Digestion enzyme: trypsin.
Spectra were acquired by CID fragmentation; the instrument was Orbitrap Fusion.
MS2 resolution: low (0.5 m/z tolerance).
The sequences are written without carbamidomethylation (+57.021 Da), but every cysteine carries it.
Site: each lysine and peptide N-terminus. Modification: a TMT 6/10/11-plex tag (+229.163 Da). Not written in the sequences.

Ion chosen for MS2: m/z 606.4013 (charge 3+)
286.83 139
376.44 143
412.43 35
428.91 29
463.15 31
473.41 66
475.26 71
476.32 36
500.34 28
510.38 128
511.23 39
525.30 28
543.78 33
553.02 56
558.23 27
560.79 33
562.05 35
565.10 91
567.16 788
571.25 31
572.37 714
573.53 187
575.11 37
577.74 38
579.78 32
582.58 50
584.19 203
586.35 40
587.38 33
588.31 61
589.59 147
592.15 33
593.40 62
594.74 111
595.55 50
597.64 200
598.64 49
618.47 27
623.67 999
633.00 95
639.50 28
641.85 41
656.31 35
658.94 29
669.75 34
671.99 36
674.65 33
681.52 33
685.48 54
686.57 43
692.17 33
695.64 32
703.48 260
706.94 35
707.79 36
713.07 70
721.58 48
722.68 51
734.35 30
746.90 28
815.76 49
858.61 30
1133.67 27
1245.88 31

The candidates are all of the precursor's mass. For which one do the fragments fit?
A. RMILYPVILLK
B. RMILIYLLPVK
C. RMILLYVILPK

Select B (RMILIYLLPVK). b and y ions that find a matching peak: 3 for A, 13 for B and 7 for C.

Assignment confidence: 99%
Peak identities: {"b(8)++": 623.67, "b(7)++": 567.16, "y(3)": 572.37, "y(3) isotope": 573.53, "y(1)": 376.44, "y(3)++": 286.83, "b(6)++": 510.38, "y(8)++": 594.74, "y(2)": 475.26, "y(4)": 685.48, "b(10)++": 721.58, "b(9)++": 671.99, "b(8)": 1245.88, "b(5)++": 428.91}